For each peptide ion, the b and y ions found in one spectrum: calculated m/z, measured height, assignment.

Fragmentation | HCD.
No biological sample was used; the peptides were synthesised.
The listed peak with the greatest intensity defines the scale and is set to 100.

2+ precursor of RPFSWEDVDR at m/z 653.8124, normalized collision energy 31
175.119: 100 "y1"
254.161: 11 "b2"
389.214: 53 "y3"
401.230: 3 "b3"
459.709: 2 "b7^2"
504.241: 9 "y4"
527.235: 4 "y8^2"
566.757: 1 "b9^2"
575.762: 2 "y9^2"
633.284: 1 "y5"
674.341: 8 "b5"
803.383: 15 "b6"
819.363: 11 "y6"
906.395: 7 "y7"
918.410: 37 "b7"
1017.479: 3 "b8"
1053.464: 4 "y8"
1132.506: 22 "b9"
1150.516: 22 "y9"

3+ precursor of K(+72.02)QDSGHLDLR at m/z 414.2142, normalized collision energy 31
175.119: 31 "y1"
258.661: 1 "y4^2"
288.203: 100 "y2"
327.190: 25 "y5^2"
329.182: 18 "b2"
355.701: 12 "y6^2"
363.164: 6 "b6^2"
399.217: 15 "y7^2"
403.230: 31 "y3"
419.706: 1 "b7^2"
444.209: 5 "b3"
456.730: 30 "y8^2"
477.220: 5 "b8^2"
516.314: 28 "y4"
520.760: 7 "y9^2"
531.241: 1 "b4"
588.262: 5 "b5"
653.373: 5 "y5"
710.394: 2 "y6"
725.321: 5 "b6"
797.426: 6 "y7"
912.453: 1 "y8"
953.432: 1 "b8"

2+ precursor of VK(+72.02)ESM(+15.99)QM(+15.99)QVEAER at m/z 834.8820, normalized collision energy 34
175.119: 37 "y1"
300.192: 100 "b2"
304.162: 16 "y2"
375.199: 52 "y3"
429.234: 41 "b3"
504.241: 65 "y4"
516.266: 7 "b4"
603.310: 39 "y5"
663.302: 3 "b5"
731.368: 35 "y6"
785.348: 4 "y12^2"
791.360: 3 "b6"
878.404: 25 "y7"
1006.462: 28 "y8"
1153.498: 7 "y9"
1240.530: 32 "y10"
1369.572: 36 "y11"

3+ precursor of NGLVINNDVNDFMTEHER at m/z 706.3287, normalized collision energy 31
172.072: 42 "b2"
175.119: 30 "y1"
285.156: 100 "b3"
304.162: 21 "y2"
384.224: 5 "b4"
441.220: 31 "y3"
532.727: 1 "y8^2"
570.263: 18 "y4"
589.748: 3 "y9^2"
639.283: 5 "y10^2"
671.311: 26 "y5"
696.796: 3 "y11^2"
753.818: 2 "y12^2"
802.351: 26 "y6"
810.839: 1 "y13^2"
840.421: 6 "b8"
867.381: 9 "y14^2"
949.420: 23 "y7"
1053.532: 1 "b10"
1064.447: 17 "y8"
1178.490: 26 "y9"
1277.558: 10 "y10"
1392.585: 8 "y11"
1446.668: 2 "b13"
1620.671: 2 "y13"

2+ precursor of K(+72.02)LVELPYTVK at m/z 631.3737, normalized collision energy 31
147.113: 28 "y1"
246.181: 9 "y2"
314.207: 64 "b2"
347.229: 17 "y3"
360.718: 1 "y6^2"
376.731: 2 "b6^2"
413.276: 35 "b3"
425.239: 5 "y7^2"
474.774: 1 "y8^2"
508.787: 1 "b8^2"
510.292: 2 "y4"
542.318: 10 "b4"
607.345: 80 "y5"
655.403: 2 "b5"
720.429: 24 "y6"
849.472: 33 "y7"
948.540: 100 "y8"
1061.624: 20 "y9"
1115.635: 1 "b9"

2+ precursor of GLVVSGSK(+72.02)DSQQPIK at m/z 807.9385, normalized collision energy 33
147.113: 18 "y1"
171.113: 40 "b2"
260.197: 3 "y2"
270.181: 80 "b3"
357.250: 45 "y3"
369.250: 6 "b4"
456.282: 4 "b5"
485.308: 8 "y4"
551.791: 4 "y9^2"
613.367: 3 "y5"
623.817: 2 "y11^2"
700.399: 25 "y6"
815.426: 28 "y7"
1015.542: 16 "y8"
1102.574: 17 "y9"
1159.595: 54 "y10"
1246.627: 100 "y11"
1345.696: 34 "y12"
1444.764: 3 "y13"

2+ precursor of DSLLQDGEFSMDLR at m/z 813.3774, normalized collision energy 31
175.119: 28 "y1"
203.066: 20 "b2"
288.203: 100 "y2"
316.150: 97 "b3"
403.230: 11 "y3"
429.234: 15 "b4"
449.210: 1 "y7^2"
534.270: 8 "y4"
557.293: 5 "b5"
599.264: 1 "y10^2"
621.302: 30 "y5"
672.320: 4 "b6"
712.348: 1 "y12^2"
768.371: 42 "y6"
858.384: 2 "b8"
897.413: 10 "y7"
954.435: 68 "y8"
1005.452: 4 "b9"
1069.462: 92 "y9"
1197.521: 85 "y10"
1310.604: 28 "y11"
1423.689: 1 "y12"

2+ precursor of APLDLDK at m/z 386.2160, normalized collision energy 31
147.113: 14 "y1"
169.097: 16 "b2"
262.140: 12 "y2"
282.181: 1 "b3"
302.171: 1 "y5^2"
350.697: 100 "y6^2"
375.224: 12 "y3"
397.208: 2 "b4"
490.251: 27 "y4"
510.292: 1 "b5"
603.335: 47 "y5"
625.319: 1 "b6"
700.388: 23 "y6"

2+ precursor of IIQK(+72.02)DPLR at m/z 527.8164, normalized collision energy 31
175.119: 27 "y1"
227.175: 24 "b2"
288.203: 3 "y2"
350.703: 1 "y5^2"
355.234: 10 "b3"
385.256: 71 "y3"
414.732: 16 "y6^2"
500.283: 29 "y4"
555.350: 2 "b4"
670.377: 1 "b5"
700.399: 48 "y5"
828.457: 100 "y6"
941.541: 14 "y7"

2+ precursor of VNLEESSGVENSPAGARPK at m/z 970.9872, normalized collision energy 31
147.113: 10 "y1"
214.119: 100 "b2"
244.166: 14 "y2"
327.203: 31 "b3"
400.267: 12 "y3"
449.249: 1 "y9^2"
456.245: 16 "b4"
471.304: 5 "y4"
528.325: 12 "y5"
563.304: 1 "y11^2"
585.288: 14 "b5"
591.815: 1 "y12^2"
599.362: 9 "y6"
635.331: 7 "y13^2"
672.320: 3 "b6"
678.847: 1 "y14^2"
696.415: 47 "y7"
743.368: 24 "y15^2"
759.352: 2 "b7"
783.447: 18 "y8"
807.890: 17 "y16^2"
816.373: 2 "b8"
864.432: 12 "y17^2"
897.490: 34 "y9"
915.442: 4 "b9"
921.453: 19 "y18^2"
1026.533: 50 "y10"
1044.484: 3 "b10"
1125.601: 13 "y11"
1158.527: 1 "b11"
1182.623: 42 "y12"
1245.559: 2 "b12"
1269.655: 44 "y13"
1356.687: 52 "y14"
1485.729: 21 "y15"
1541.708: 1 "b16"
1614.772: 12 "y16"
1697.809: 1 "b17"
1727.856: 5 "y17"
1841.899: 1 "y18"

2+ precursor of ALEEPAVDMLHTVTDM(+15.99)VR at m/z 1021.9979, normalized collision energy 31
175.119: 93 "y1"
185.128: 100 "b2"
274.187: 6 "y2"
314.171: 48 "b3"
443.214: 37 "b4"
544.282: 4 "y9^2"
609.802: 2 "y10^2"
611.304: 51 "b6"
637.297: 15 "y5"
654.319: 9 "b12^2"
667.316: 3 "y11^2"
710.372: 10 "b7"
736.366: 11 "y6"
752.368: 11 "y13^2"
800.895: 98 "y14^2"
811.890: 7 "b15^2"
837.413: 20 "y7"
929.937: 16 "y16^2"
934.942: 2 "b17^2"
956.439: 3 "b9"
974.472: 43 "y8"
1069.523: 15 "b10"
1087.556: 18 "y9"
1206.582: 12 "b11"
1218.597: 1 "y10"
1333.624: 22 "y11"
1503.729: 14 "y13"
1600.782: 27 "y14"
1729.825: 1 "y15"
1868.877: 4 "b17"

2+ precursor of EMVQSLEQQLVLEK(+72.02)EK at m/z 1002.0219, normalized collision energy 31
147.113: 43 "y1"
261.090: 100 "b2"
276.155: 20 "y2"
476.271: 54 "y3"
575.249: 4 "b5"
593.838: 13 "y9^2"
605.314: 69 "y4"
658.359: 4 "y10^2"
718.398: 79 "y5"
817.376: 13 "b7"
817.467: 91 "y6"
822.446: 4 "y13^2"
871.980: 11 "y14^2"
930.551: 54 "y7"
945.435: 7 "b8"
1058.609: 32 "y8"
1073.493: 3 "b9"
1186.668: 89 "y9"
1315.710: 73 "y10"
1398.730: 6 "b12"
1428.794: 38 "y11"
1515.826: 41 "y12"

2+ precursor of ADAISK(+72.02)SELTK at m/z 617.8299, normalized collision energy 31
147.113: 15 "y1"
187.071: 29 "b2"
248.160: 9 "y2"
258.108: 77 "b3"
289.163: 1 "y5^2"
361.245: 7 "y3"
371.193: 4 "b4"
432.737: 9 "y7^2"
458.225: 3 "b5"
489.279: 3 "y8^2"
490.287: 4 "y4"
524.798: 1 "y9^2"
577.319: 19 "y5"
658.341: 1 "b6"
745.373: 1 "b7"
777.435: 22 "y6"
864.467: 100 "y7"
977.551: 20 "y8"
1048.589: 8 "y9"
1163.615: 1 "y10"